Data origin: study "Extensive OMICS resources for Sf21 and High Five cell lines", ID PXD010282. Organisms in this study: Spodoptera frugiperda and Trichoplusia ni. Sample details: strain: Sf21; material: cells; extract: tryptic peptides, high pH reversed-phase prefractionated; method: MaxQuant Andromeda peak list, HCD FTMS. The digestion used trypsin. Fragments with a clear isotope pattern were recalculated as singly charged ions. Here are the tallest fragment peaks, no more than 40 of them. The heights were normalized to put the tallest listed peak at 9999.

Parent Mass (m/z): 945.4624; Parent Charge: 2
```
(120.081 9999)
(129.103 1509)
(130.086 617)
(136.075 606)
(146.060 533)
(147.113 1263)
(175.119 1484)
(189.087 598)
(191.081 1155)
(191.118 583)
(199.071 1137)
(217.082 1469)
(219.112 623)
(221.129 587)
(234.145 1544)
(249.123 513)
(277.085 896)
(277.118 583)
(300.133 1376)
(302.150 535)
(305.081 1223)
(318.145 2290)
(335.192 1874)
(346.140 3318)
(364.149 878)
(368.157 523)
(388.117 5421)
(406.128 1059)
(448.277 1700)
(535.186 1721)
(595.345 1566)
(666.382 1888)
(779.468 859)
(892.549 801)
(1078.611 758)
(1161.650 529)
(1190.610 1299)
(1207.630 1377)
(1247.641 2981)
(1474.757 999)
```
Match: DTFATEM[Oxidation]ADLLAFLTSK
Estimated confidence: 99%
Mods: oxidation on M7 | Formula: C84H132N18O29S | Backbone bonds with an ion: 11 of 16 | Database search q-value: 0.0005
Fragment ions: 147.113 y1 +K; 234.145 y2 +S; 335.192 y3 +T; 448.277 y4 +L; 595.345 y5 +F; 666.382 y6 +A; 779.468 y7 +L; 892.549 y8 +L; 1078.611 y10 +AD; 217.082 b2 +DT; 364.149 b3 +F; 129.103 y1-18; 130.086 y1-17; 1161.650 y11-64; 1207.630 y11-18; 199.071 b2-18; 346.140 b3-18; 189.087 a2; 191.118 internal-FA-28; 219.112 internal-FA; 221.129 internal-TF-28; 249.123 internal-TF; 277.085 internal-EM[Oxidation]; 120.081 imm. F